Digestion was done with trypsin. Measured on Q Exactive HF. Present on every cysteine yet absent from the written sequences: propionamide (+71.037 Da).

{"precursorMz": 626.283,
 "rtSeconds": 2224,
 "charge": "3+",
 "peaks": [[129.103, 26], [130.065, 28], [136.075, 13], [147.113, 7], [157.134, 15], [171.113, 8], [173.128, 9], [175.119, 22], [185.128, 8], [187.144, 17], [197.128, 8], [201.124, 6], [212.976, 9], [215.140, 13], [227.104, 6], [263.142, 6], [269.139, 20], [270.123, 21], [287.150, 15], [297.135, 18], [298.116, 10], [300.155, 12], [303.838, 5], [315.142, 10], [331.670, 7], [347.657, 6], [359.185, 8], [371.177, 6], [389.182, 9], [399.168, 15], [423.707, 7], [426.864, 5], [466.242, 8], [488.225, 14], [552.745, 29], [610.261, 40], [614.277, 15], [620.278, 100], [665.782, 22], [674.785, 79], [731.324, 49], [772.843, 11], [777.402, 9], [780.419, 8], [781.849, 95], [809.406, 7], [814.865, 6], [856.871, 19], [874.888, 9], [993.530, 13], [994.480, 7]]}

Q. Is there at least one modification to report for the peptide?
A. No modifications to list.

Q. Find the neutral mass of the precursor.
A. Neutral mass = 3 × (m/z − 1.00728) = 1875.827 Da.

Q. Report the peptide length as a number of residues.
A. Its length is 14 residues.

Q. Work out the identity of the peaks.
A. 175.119 y1 +R; 359.185 y5++; 423.707 y6++ +E; 488.225 y7++ +E; 552.745 y8++ +E; 610.261 y9++ +D; 674.785 y10++ +E; 731.324 y11++ +L; 781.849 y12++ +T; 874.888 y13++ +W; 315.142 b2 +QW; 665.782 y10-H2O++; 772.843 y12-H2O++; 297.135 b2-H2O; 298.116 b2-NH3; 399.168 b3-NH3; 287.150 a2; 620.278 precursor-H2O+++; 187.144 TL-CO internal; 197.128 TL-H2O internal; 215.140 TL internal

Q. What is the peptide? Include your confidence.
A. QWTLEDEEEQERER [very high]

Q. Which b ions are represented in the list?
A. b2.